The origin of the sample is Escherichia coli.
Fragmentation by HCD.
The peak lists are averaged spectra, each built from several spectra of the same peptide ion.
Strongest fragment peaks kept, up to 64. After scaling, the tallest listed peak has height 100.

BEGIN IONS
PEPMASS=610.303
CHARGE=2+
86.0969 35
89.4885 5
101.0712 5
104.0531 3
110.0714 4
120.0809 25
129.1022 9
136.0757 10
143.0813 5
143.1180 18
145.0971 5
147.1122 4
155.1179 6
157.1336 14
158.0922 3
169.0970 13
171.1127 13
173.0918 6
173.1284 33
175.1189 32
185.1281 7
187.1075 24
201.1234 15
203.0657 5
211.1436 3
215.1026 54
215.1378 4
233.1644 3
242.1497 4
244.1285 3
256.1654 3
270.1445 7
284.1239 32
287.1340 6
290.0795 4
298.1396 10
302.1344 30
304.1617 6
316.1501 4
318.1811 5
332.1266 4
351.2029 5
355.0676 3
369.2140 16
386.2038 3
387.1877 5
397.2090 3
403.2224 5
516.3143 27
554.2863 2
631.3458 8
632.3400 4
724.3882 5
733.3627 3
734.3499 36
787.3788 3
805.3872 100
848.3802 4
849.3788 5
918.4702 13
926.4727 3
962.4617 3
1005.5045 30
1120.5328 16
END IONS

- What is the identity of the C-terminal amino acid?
  It is arginine (R).

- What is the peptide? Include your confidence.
  VDSIACDLVER (confidence 0.99)

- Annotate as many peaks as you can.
  175.1189	y1
304.1617	y2
516.3143	y4
631.3458	y5
734.3499	y6
805.3872	y7
918.4702	y8
1005.5045	y9
1120.5328	y10
215.1026	b2
302.1344	b3
158.0922	y1-NH3
287.1340	y2-NH3
386.2038	y3-NH3
787.3788	y7-H2O
284.1239	b3-H2O
397.2090	b4-H2O
187.1075	a2
157.1336	internal-IA-CO
173.1284	internal-SI-CO
185.1281	internal-IA
201.1234	internal-SI
203.0657	internal-DS
290.0795	internal-ACD
298.1396	internal-DSI-H2O
316.1501	internal-DSI
332.1266	internal-CDL
387.1877	internal-DSIA
86.0969	imm L/I
632.3400	y5 isotope

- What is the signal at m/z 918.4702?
  The signal at m/z 918.4702 corresponds to y8, namely the last 8 residues (IACDLVER), charge 1+.

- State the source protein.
  PFL-like enzyme TdcE (tdcE, P42632), residues 578 to 588.